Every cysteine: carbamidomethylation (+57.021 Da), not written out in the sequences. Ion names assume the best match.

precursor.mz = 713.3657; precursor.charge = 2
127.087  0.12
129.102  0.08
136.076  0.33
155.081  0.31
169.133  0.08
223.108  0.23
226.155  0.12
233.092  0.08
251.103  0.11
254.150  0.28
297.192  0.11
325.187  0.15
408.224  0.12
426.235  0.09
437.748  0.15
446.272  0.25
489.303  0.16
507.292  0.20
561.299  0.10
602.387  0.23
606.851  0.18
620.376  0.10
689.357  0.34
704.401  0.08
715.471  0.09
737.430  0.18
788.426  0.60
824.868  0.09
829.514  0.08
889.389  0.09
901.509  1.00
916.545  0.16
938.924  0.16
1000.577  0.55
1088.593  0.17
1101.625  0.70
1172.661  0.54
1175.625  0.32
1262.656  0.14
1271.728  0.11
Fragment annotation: 129.102 -> y1-H2O, 136.076 -> imm Y, 223.108 -> a2, 233.092 -> b2-H2O, 251.103 -> b2, 489.303 -> y5, 602.387 -> y6, 715.471 -> y7, 829.514 -> y8, 916.545 -> y9, 1088.593 -> y11, 1175.625 -> y12, 1262.656 -> y13
Proposed sequence: YSSGDSNILSAALK
Confidence: 75%
Also possible: YSSGDSNLLSAALK (25%)
Leucine and isoleucine cannot be told apart here.
Measured neutral mass: 1424.717 Da
Looks chimeric with: GPVATVLVQDGTLR (2+, m/z 713.41): 155.081 -> b2, 254.150 -> b3, 325.187 -> b4, 426.235 -> b5, 446.272 -> y4, 561.299 -> y5, 689.357 -> y6, 788.426 -> y7, 901.509 -> y8, 1000.577 -> y9, 1101.625 -> y10, 1172.661 -> y11, 1271.728 -> y12

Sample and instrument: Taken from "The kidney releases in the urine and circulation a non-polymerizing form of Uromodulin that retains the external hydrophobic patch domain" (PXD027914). Conditions of this sample: organism: Homo sapiens; method: Orbitrap Fusion Lumos, trypsin digest, EThcD. Enzymatic digestion was performed using trypsin. Fragmentation mode: HCD.